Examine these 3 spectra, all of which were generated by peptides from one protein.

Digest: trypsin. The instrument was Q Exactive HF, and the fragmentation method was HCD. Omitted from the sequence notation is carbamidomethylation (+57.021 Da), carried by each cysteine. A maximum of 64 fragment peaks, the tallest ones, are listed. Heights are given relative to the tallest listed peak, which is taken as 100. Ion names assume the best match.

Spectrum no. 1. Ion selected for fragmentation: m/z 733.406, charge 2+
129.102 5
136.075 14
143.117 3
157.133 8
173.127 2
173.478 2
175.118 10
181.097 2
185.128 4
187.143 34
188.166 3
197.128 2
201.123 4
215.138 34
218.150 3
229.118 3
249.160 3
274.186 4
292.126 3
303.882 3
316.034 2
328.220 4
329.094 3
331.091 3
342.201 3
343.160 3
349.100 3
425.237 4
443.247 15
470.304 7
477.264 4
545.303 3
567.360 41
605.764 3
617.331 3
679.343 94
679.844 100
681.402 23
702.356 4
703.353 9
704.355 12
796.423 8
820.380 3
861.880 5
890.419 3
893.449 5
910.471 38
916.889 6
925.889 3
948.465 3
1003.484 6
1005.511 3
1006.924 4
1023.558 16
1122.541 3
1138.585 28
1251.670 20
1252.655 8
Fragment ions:
175.118  y1+ +R
274.186  y2+ +V
470.304  y4+ +PV
567.360  y5+ +P
681.402  y6+ +N
796.423  y7+ +D
910.471  y8+ +N
1023.558  y9+ +I
1138.585  y10+ +D
1251.670  y11+ +L
215.138  b2+ +TL
328.220  b3+ +L
443.247  b4+ +D
893.449  y8-NH3+
617.331  y11-H2O++
197.128  b2-H2O+
425.237  b4-H2O+
187.143  a2+
201.123  int(LD-CO)
229.118  int(LD)
342.201  int(LLD)
343.160  int(DIN)
Possible peptides:
1. TLLDINDNPPVVR [99%]

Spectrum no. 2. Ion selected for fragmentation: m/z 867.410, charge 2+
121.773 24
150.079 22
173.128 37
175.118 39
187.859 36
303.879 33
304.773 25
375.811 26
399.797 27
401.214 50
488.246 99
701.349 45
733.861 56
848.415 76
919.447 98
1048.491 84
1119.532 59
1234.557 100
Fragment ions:
175.118  y1+ +R
401.214  y3+ +PE
488.246  y4+ +S
701.349  y6+ +NV
848.415  y7+ +F
919.447  y8+ +A
1048.491  y9+ +E
1119.532  y10+ +A
1234.557  y11+ +D
173.128  a2+
Possible peptides:
1. SLNGQDAEAFNVSPER [99%]

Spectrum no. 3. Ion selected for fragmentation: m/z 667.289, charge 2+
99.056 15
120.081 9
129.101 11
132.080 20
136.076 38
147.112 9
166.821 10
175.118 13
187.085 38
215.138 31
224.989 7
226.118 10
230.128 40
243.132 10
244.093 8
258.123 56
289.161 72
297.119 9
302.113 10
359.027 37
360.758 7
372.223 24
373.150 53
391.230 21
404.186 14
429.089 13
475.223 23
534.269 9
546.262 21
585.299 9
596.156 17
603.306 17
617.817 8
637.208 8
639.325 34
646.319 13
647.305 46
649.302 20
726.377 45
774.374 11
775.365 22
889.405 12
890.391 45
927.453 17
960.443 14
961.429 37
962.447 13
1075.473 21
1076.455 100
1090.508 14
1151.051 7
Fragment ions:
175.118  y1+ +R
289.161  y2+ +N
404.186  y3+ +N[Deamidated]
475.223  y4+ +A
546.262  y5+ +A
647.305  y6+ +T
775.365  y7+ +Q
890.391  y8+ +D
961.429  y9+ +A
1076.455  y10+ +D
258.123  b2+ +AW
373.150  b3+ +D
230.128  a2+
244.093  int(DQ)
302.113  int(WD)
Possible peptides:
1. AWDADQTAAN[Deamidated]NR [95%]

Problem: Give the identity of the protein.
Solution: Cadherin-related family member 2 (Cdhr2, E9Q7P9, Mus musculus).

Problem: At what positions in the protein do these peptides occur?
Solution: SLNGQDAEAFNVSPER (407-422), TLLDINDNPPVVR (575-587), AWDADQTAANNR (717-728).

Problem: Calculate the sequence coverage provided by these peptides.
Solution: They cover 3% of the protein, 41 of its 1308 residues.